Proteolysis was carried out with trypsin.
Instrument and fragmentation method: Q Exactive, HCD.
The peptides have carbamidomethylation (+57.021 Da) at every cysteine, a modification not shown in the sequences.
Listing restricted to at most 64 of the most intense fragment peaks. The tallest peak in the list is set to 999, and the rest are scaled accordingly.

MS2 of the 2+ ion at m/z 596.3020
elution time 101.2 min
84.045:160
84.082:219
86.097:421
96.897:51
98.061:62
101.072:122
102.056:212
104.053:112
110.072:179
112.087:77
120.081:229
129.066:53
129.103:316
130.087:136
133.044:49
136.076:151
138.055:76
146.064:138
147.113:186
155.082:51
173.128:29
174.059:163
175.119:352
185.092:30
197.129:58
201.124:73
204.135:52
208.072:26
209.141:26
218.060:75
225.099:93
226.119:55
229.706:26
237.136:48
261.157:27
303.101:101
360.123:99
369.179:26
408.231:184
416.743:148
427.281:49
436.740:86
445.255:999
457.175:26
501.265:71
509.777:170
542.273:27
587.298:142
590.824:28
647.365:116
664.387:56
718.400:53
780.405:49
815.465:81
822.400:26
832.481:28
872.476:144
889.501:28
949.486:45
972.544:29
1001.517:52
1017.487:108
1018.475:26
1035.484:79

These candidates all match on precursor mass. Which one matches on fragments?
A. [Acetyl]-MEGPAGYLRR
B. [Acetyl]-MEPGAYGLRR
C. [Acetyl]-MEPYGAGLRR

Option A: [Acetyl]-MEGPAGYLRR.

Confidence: 0.99
Explained peaks: 445.255 y8(2+); 86.097 L/I immonium; 175.119 y1; 102.056 E immonium; 408.231 y7-17(2+); 509.777 y9(2+); 174.059 b1; 84.045 E-18 immonium; 136.076 Y immonium; 416.743 y7(2+); 872.476 y8-17; 587.298 precursor-18(2+); 146.064 a1; 101.072 internal-AG-28; 647.365 y5-17; 104.053 M immonium; 1017.487 b9; 303.101 b2; 360.123 b3; 436.740 y8-17(2+); 112.087 R-17 immonium; 501.265 y9-17(2+); 664.387 y5; 226.119 internal-GPA; 718.400 y6-17; 129.066 internal-AG; 1001.517 y9-17; 155.082 internal-GP; 427.281 y3-17; 889.501 y8; 832.481 y7; 457.175 b4